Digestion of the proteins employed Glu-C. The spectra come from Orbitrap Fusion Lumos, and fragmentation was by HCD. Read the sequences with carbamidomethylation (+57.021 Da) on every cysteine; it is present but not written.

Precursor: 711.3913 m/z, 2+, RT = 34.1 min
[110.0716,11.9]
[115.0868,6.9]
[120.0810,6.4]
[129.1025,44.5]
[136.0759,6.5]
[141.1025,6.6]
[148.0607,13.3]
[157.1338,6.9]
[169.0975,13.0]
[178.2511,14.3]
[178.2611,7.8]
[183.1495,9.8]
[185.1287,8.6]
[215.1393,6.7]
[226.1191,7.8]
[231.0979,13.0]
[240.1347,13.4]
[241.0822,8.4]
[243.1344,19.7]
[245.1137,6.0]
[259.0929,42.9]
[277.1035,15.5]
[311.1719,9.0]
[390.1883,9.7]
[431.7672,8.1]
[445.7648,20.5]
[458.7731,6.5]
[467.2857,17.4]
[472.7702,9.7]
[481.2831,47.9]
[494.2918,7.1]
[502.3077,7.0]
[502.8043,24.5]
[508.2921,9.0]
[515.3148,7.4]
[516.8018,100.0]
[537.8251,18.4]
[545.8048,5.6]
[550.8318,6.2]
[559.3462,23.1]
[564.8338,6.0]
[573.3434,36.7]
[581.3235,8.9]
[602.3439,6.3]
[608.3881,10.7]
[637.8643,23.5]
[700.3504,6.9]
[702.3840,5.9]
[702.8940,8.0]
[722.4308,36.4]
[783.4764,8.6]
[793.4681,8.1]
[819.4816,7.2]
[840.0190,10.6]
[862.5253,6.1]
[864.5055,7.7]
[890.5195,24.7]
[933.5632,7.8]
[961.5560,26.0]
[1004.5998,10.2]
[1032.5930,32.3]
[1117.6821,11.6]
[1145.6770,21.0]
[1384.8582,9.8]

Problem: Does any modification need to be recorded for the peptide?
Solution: Affirmative: cyclisation to pyroglutamate on the N-terminus.

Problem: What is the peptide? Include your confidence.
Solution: [-17.0265]-QLRKVNPAAALEE
Estimated probability: 0.99

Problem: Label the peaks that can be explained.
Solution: 141.1025 = int. PA-28 | 148.0607 = y1 | 157.1338 = int. AL-28 | 169.0975 = int. PA | 185.1287 = int. AL | 215.1393 = int. LE-28 | 240.1347 = int. PAA | 243.1344 = int. LE | 259.0929 = y2-18 | 277.1035 = y2 | 311.1719 = int. VNP | 390.1883 = y3 | 445.7648 = b8(2+) | 472.7702 = b9-17(2+) | 481.2831 = b9(2+) | 508.2921 = b10-17(2+) | 516.8018 = b10(2+) | 564.8338 = b11-17(2+) | 573.3434 = b11(2+) | 608.3881 = b5 | 637.8643 = b12(2+) | 700.3504 = y7 | 702.3840 = parent-18(2+) | 722.4308 = b6 | 819.4816 = b7 | 862.5253 = a8 | 890.5195 = b8 | 933.5632 = a9 | 961.5560 = b9 | 1004.5998 = a10 | 1032.5930 = b10 | 1117.6821 = a11 | 1145.6770 = b11

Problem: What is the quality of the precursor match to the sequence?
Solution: Computed m/z 711.3910, giving +0.4 ppm error.

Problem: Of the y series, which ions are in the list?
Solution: y1, y2, y3 and y7.

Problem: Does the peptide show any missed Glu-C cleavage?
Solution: 1; cleavage was missed after E12.

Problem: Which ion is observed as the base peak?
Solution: The signal at m/z 516.8018 is annotated b10(2+): the first 10 residues (QLRKVNPAAA), charge 2+.